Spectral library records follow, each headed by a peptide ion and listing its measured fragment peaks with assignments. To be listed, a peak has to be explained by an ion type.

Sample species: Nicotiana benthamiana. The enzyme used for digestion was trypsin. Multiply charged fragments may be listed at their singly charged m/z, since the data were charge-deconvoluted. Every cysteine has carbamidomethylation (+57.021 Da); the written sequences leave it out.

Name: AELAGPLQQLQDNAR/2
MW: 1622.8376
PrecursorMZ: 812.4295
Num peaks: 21
101.071 10 imm(Q)
102.055 5 imm(E)
155.081 8 internal GP
173.092 9 a2
175.119 20 y1
201.087 35 b2
314.171 32 b3
339.202 7 internal PLQ
360.195 18 y3
475.226 7 y4
583.303 8 y10-NH3(2+)
603.284 19 y5
716.368 19 y6
844.427 23 y7
955.463 6 y8-NH3
972.486 26 y8
1085.568 7 y9
1182.623 83 y10
1239.644 100 y11
1310.679 37 y12
1423.767 14 y13
How sure: high

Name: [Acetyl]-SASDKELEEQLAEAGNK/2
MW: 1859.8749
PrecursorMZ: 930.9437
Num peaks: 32
129.102 9 y1-H2O
147.113 2 y1
183.076 3 b2-H2O
201.087 1 b2
244.129 2 y2-NH3
261.156 2 y2
318.177 5 y3
389.214 7 y4
518.257 5 y5
589.294 5 y6
642.271 3 b6-H2O
660.283 7 b6
702.379 3 y7
773.367 5 b7
830.434 3 y8
902.410 3 b8
959.480 5 y9
1031.450 2 b9
1088.521 7 y10
1159.509 3 b10
1201.606 9 y11
1272.596 3 b11
1312.632 2 y12-H2O
1330.648 8 y12
1343.631 2 b12
1458.743 7 y13
1472.677 3 b13
1543.709 1 b14
1573.770 3 y14
1660.804 4 y15
1731.836 3 y16
1860.871 100 prec
How sure: high

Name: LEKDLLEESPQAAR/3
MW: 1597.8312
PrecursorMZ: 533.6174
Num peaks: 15
102.055 17 imm(E)
175.119 14 y1
215.139 9 a2
243.134 7 b2
317.193 9 y3
445.253 9 y4
525.277 5 y5-NH3
542.304 100 y5
599.339 11 b5
629.336 29 y6
684.428 8 a6
712.422 8 b6
758.378 17 y7
841.468 9 b7
887.420 9 y8
How sure: high